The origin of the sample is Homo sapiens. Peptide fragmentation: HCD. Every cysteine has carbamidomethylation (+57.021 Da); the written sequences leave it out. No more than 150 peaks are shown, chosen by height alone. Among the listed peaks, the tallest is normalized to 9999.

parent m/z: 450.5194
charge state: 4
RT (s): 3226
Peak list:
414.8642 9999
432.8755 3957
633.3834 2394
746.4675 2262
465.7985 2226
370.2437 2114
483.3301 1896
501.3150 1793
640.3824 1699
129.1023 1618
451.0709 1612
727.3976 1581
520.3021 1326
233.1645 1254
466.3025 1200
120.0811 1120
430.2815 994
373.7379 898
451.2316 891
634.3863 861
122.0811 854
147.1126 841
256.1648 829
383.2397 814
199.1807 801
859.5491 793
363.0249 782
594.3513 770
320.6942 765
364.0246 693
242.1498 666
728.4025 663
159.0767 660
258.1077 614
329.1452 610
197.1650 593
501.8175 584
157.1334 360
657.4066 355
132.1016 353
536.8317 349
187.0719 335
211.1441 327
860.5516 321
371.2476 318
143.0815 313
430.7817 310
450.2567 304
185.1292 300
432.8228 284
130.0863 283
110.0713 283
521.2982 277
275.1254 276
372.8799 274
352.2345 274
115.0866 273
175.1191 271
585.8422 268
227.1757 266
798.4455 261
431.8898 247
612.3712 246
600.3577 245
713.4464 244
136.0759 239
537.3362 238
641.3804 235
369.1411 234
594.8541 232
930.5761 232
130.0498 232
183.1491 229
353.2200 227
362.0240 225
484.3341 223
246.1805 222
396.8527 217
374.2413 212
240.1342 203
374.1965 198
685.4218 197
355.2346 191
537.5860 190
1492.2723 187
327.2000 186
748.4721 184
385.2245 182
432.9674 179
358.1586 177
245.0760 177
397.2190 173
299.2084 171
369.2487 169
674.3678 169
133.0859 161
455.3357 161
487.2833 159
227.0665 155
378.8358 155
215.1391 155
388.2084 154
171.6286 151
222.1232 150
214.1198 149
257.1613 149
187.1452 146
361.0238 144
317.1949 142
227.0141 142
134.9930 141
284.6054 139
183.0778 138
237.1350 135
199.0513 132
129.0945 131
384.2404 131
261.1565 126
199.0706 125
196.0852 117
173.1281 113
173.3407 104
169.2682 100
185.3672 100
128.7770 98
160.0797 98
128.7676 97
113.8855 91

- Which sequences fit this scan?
  KQILEDAAALIIHHVK, high, 99%

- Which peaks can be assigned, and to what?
  110.07 -> immonium H, 115.09 -> int AA-CO, 120.08 -> b2-H2O++, 129.10 -> y1-H2O, 130.09 -> y1-NH3, 143.08 -> int AA, 147.11 -> y1, 157.13 -> int AL-CO, 159.08 -> int DA-CO, 160.08 -> int DA-CO isotope, 185.13 -> int AL, 187.07 -> int DA, 199.18 -> int IL-CO, 214.12 -> int AAA, 227.07 -> int ED-H2O, 227.18 -> int IL, 233.16 -> b4-H2O++, 237.14 -> int HV, 240.13 -> b2-NH3, 242.15 -> int QI, 245.08 -> int ED, 246.18 -> y2, 256.16 -> int AAL, 257.16 -> b2, 258.11 -> int DAA, 275.13 -> int HH, 317.19 -> y5++, 327.20 -> int AAAL, 329.15 -> int DAAA, 352.23 -> b3-H2O, 353.22 -> b3-NH3, 355.23 -> int QIL, 358.16 -> int LED, 369.25 -> int AALI, 370.24 -> b3, 371.25 -> b3 isotope, 373.74 -> y6++, 374.20 -> int HHV, 374.24 -> y6++ isotope, 383.24 -> y3, 384.24 -> y3 isotope, 388.21 -> int IHH, 430.28 -> y7++, 430.78 -> y7++ isotope, 455.34 -> a4, 465.80 -> y8++, 466.30 -> y8++ isotope, 483.33 -> b4, 484.33 -> b4 isotope, 501.32 -> y9++, 501.82 -> y9++ isotope, 520.30 -> y4, 536.83 -> y10++, 537.34 -> y10++ isotope, 585.84 -> y11-NH3++, 594.35 -> y11++, 594.85 -> y11++ isotope, 600.36 -> precursor+++, 612.37 -> b5, 633.38 -> y5, 634.39 -> y5 isotope, 640.38 -> b12++, 727.40 -> b6, 728.40 -> b6 isotope, 746.47 -> y6, 798.45 -> b7, 859.55 -> y7, 860.55 -> y7 isotope, 930.58 -> y8